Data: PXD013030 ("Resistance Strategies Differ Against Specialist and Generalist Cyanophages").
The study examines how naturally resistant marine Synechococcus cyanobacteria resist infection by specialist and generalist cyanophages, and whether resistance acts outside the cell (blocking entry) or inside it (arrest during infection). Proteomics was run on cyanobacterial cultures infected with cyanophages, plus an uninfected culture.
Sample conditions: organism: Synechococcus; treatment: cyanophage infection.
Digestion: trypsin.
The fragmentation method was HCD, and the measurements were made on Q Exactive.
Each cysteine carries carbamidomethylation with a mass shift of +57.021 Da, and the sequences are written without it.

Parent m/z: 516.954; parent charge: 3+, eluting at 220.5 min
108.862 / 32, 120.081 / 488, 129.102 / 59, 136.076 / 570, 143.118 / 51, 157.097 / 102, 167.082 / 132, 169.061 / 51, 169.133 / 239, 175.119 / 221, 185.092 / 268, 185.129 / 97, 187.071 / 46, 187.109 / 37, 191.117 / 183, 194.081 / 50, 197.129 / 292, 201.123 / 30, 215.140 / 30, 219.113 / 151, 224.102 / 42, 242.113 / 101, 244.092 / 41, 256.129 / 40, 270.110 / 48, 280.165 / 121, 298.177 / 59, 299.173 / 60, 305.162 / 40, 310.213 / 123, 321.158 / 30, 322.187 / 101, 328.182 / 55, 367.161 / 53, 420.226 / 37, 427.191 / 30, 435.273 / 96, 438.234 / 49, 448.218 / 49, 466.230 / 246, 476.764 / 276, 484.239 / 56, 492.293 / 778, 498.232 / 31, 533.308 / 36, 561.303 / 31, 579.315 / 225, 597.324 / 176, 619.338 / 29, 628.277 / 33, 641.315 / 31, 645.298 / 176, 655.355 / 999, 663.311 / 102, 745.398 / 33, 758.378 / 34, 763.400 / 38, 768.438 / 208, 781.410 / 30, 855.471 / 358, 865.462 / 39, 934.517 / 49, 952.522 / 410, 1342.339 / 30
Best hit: EGTPVLPSIYGLFR - 0.99
Modifications: none | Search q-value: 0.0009 | Order not fixed by the main ion series: E1-G2, T3-V5
Marked peaks: F immonium (120.081), Y immonium (136.076), internal PS-CO (157.097), internal PS-H2O (167.082), b2-H2O (169.061), internal PV-CO (169.133), y1 (175.119), internal PS (185.092), b2 (187.071), internal PV (197.129), internal SI (201.123), internal GTP (256.129), b3-H2O (270.110), internal TPV-H2O (280.165), internal TPV (298.177), y2-NH3 (305.162), internal PVL (310.213), y2 (322.187), y5(2+) (328.182), b4-H2O (367.161), y3 (435.273), b5-H2O (466.230), y8(2+) (476.764), b5 (484.239), y4 (492.293), y9(2+) (533.308), b6-H2O (579.315), b6 (597.324), y5 (655.355), b8-H2O (763.400), y6 (768.438), b8 (781.410), y7 (855.471), y8-H2O (934.517), y8 (952.522)